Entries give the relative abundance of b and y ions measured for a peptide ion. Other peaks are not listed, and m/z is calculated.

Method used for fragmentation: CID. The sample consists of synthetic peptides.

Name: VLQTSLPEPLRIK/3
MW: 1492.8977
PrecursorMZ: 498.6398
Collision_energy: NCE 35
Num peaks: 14
213.160 200 b2
313.721 50 y5++
341.218 90 b3
416.298 30 y3
426.769 100 y7++
442.266 30 b4
483.311 90 y8++
526.827 80 y9++
577.351 320 y10++
617.861 50 b11++
626.435 40 y5
641.380 999 y11++
642.382 909 b6
697.922 130 y12++

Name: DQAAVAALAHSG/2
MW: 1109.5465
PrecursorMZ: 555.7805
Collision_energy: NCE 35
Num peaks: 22
163.071 50 y2
244.093 450 b2
300.130 375 y3
315.130 275 b3
363.201 12 y8++
371.167 425 y4
386.167 412 b4
398.719 100 y9++
434.238 37 y10++
474.749 375 b10++
484.251 612 y5
485.235 712 b5
498.267 212 y11++
518.265 999 b11++
626.326 937 y7
627.310 637 b7
725.394 662 y8
740.394 425 b8
796.431 450 y9
811.431 375 b9
867.468 500 y10
948.490 387 b10

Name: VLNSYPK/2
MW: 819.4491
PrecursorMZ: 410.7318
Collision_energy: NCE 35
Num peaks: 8
213.160 390 b2
244.166 60 y2
327.203 50 b3
361.198 20 y6++
494.261 110 y4
577.298 20 b5
608.304 999 y5
721.388 150 y6

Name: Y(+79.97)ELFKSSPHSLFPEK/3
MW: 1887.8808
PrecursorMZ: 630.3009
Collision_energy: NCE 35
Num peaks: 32
276.155 116 y2
373.208 999 y3
381.167 23 b5++
424.683 46 b6++
429.229 256 y7++
468.199 70 b7++
477.756 325 y8++
486.164 372 b3
516.726 395 b8++
520.277 256 y4
521.272 186 y9++
564.788 279 y10++
585.255 465 b9++
633.232 70 b4
685.313 186 b11++
702.370 697 y12++
720.393 744 y6
758.847 674 b12++
761.327 93 b5
807.374 93 b13++
823.433 93 y14++
848.359 46 b6
857.452 256 y7
871.895 465 b14++
935.391 116 b7
954.504 93 y8
1032.444 163 b8
1041.536 46 y9
1128.568 93 y10
1169.503 23 b9
1369.619 23 b11
1516.687 46 b12

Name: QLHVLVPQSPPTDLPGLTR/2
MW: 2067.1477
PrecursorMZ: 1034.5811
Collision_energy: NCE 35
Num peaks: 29
379.209 20 b3
478.277 30 b4
543.325 70 y5
577.314 20 y11++
591.361 80 b5
598.843 20 b11++
641.344 10 y12++
656.409 170 y6
690.430 350 b6
739.404 10 y14++
763.422 10 b14++
771.436 20 y7
787.482 10 b7
872.484 10 y8
897.001 20 b17++
914.010 70 y17++
915.541 30 b8
969.536 20 y9
970.552 80 y18++
1002.573 170 b9
1066.589 140 y10
1153.621 40 y11
1281.680 10 y12
1378.733 999 y13
1412.753 50 b13
1477.801 100 y14
1525.837 20 b14
1590.885 50 y15
1689.953 10 y16

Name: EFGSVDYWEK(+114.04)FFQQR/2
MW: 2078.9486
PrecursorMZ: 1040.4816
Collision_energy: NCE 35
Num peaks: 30
303.178 80 y2
334.140 10 b3
431.236 360 y3
520.240 10 b5
578.305 679 y4
635.267 60 b6
641.820 30 y8++
723.352 140 y9++
725.373 999 y5
751.833 30 b11++
780.865 290 y10++
798.330 130 b7
830.399 130 y11++
873.915 100 y12++
902.426 460 y13++
967.511 809 y6
975.960 190 y14++
984.410 180 b8
1096.553 739 y7
1113.452 100 b9
1282.633 699 y8
1355.590 240 b10
1445.696 509 y9
1502.659 170 b11
1560.723 440 y10
1649.727 140 b12
1659.791 40 y11
1777.786 70 b13
1803.845 20 y13
1905.844 70 b14

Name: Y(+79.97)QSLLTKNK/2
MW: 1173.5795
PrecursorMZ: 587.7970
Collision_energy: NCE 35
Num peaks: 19
261.156 310 y2
358.737 40 y6++
372.096 500 b2
389.251 120 y3
402.253 30 y7++
457.723 100 b7++
459.128 150 b3
466.282 80 y8++
490.298 589 y4
514.744 70 b8++
572.212 260 b4
603.382 330 y5
685.296 120 b5
716.466 180 y6
786.343 200 b6
803.499 999 y7
914.438 20 b7
931.557 20 y8
1028.481 80 b8

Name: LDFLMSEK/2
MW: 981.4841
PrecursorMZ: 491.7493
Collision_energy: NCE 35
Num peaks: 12
147.113 10 y1
229.118 290 b2
276.155 20 y2
363.187 180 y3
376.187 160 b3
377.694 50 y6++
607.312 230 y5
620.311 80 b5
707.343 10 b6
754.380 999 y6
836.386 20 b7
869.407 140 y7

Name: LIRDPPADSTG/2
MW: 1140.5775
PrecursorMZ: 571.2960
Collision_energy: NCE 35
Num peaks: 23
177.087 31 y2
227.175 46 b2
264.119 61 y3
346.708 15 b6++
379.146 15 y4
382.227 61 b7++
383.277 154 b3
439.740 108 b8++
450.183 31 y5
458.212 92 y9++
483.256 415 b9++
498.303 707 b4
514.754 108 y10++
533.780 999 b10++
547.236 138 y6
595.356 77 b5
644.289 492 y7
692.409 46 b6
759.316 92 y8
763.446 230 b7
878.473 292 b8
915.417 200 y9
965.505 246 b9

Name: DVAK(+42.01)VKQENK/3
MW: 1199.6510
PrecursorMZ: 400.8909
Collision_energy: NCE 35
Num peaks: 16
147.113 20 y1
215.103 70 b2
261.156 20 y2
286.140 20 b3
323.680 10 y5++
342.208 30 b6++
373.214 80 y6++
390.198 20 y3
456.245 20 b4
458.267 100 y7++
470.759 10 b8++
493.785 999 y8++
518.257 50 y4
527.780 20 b9++
543.319 60 y9++
555.314 10 b5

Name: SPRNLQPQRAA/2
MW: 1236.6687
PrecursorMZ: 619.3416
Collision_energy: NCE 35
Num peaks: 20
317.193 50 y3
341.193 80 b3
392.227 20 y7++
397.219 30 b7++
445.252 20 y4
455.236 90 b4
461.249 40 b8++
527.299 500 y9++
539.299 949 b9++
542.305 869 y5
568.320 250 b5
574.818 370 b10++
575.826 210 y10++
670.363 190 y6
696.379 999 b6
783.447 220 y7
793.432 30 b7
897.490 410 y8
921.490 110 b8
1053.591 10 y9

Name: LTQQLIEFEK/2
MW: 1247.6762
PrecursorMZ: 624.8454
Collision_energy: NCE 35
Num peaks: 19
215.139 70 b2
276.155 60 y2
343.198 40 b3
423.224 430 y3
453.750 40 y7++
471.256 140 b4
517.779 729 y8++
552.266 999 y4
568.303 400 y9++
584.340 370 b5
665.350 869 y5
697.424 330 b6
778.435 500 y6
826.467 170 b7
906.493 589 y7
973.535 70 b8
1034.552 460 y8
1102.578 160 b9
1135.599 70 y9

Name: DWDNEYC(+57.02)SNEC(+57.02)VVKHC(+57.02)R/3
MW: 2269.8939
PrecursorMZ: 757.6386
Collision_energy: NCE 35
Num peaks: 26
300.655 10 y4++
302.114 80 b2
417.140 60 b3
472.209 40 y3
479.739 40 y7++
531.183 30 b4
544.260 20 y8++
600.303 50 y4
601.282 80 y9++
644.798 190 y10++
660.226 170 b5
699.372 140 y5
724.813 629 y11++
798.440 30 y6
806.345 909 y12++
823.289 40 b6
870.866 240 y13++
900.354 20 b14++
927.888 410 y14++
958.471 20 y7
968.883 30 b15++
983.320 20 b7
985.401 999 y15++
1048.898 70 b16++
1070.352 20 b8
1087.514 20 y8

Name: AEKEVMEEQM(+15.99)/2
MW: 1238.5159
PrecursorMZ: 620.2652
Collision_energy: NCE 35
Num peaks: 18
201.087 20 b2
294.112 200 y2
329.182 50 b3
423.154 260 y3
458.225 150 b4
520.225 100 y8++
537.742 30 b9++
552.197 500 y4
557.293 919 b5
584.747 10 y9++
683.237 979 y5
688.333 999 b6
782.306 160 y6
817.376 899 b7
911.349 170 y7
946.419 340 b8
1039.443 120 y8
1074.477 340 b9